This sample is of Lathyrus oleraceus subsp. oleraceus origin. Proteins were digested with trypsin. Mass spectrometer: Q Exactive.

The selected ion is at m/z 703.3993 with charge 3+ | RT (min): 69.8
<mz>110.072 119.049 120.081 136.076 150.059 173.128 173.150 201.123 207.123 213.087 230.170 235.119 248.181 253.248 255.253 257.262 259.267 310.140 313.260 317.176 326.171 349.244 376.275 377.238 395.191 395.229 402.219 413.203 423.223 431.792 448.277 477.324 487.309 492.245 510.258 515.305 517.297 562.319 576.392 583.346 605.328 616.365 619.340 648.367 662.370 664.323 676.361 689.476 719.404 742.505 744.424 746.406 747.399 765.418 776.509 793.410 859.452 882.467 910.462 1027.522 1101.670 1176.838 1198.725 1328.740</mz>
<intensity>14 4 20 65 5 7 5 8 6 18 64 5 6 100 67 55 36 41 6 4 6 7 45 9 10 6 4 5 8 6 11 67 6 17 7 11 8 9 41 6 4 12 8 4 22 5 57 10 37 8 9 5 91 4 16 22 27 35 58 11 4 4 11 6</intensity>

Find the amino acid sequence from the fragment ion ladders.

The precursor's neutral mass is 2107.176 Da, given m/z 703.3993 and charge 3+.

y ions, from the C-terminus, starting at water plus a proton (19.018):
y1 376.275: +357.257 = K(+229.16)
y2 477.324: +101.049 = T
y3 576.392: +99.068 = V
y4 689.476: +113.084 = L/I
y5 776.509: +87.033 = S
y? 1101.670: +325.161 = an unassigned stretch
y? 1198.725: +97.055 = P
The whole peptide (MH+) lies 909.46 above the last y ion, matching an unassigned stretch

b series, read from the N-terminus, beginning at a proton (1.007):
b1 377.238: +376.231 = F with the terminal +229.16
b2 448.277: +71.039 = A
b3 562.319: +114.042 = N
b4 619.340: +57.021 = G
b5 676.361: +57.021 = G
b6 747.399: +71.038 = A
b7 910.462: +163.063 = Y

Putting the steps together: [TMT6plex]-FANGGAYP{325.161}SLVTK[TMT6plex]. This is not a full sequence. L is written for L/I.

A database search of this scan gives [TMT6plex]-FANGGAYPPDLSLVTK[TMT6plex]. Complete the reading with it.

The gap of 325.161 is PDL, calculated 325.164.
Peptide mass: 2107.172 Da (calculated).

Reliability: almost certain, 99%
Peaks accounted for:
120.081: Imm-F
136.076: Imm-Y
173.128: internal-LS-CO
201.123: internal-LS
213.087: internal-PD
230.170: tag ion
310.140: internal-PPD
326.171: internal-PDL
349.244: a(1)
376.275: y(1)
377.238: b(1)
413.203: internal-PDLS
423.223: internal-PPDL
448.277: b(2)
477.324: y(2)
510.258: internal-PPDLS
562.319: b(3)
576.392: y(3)
619.340: b(4)
648.367: a(5)
676.361: b(5)
689.476: y(4)
719.404: a(6)
747.399: b(6)
765.418: y(13)-NH3++
776.509: y(5)
882.467: a(7)
910.462: b(7)
1101.670: y(8)
1198.725: y(9)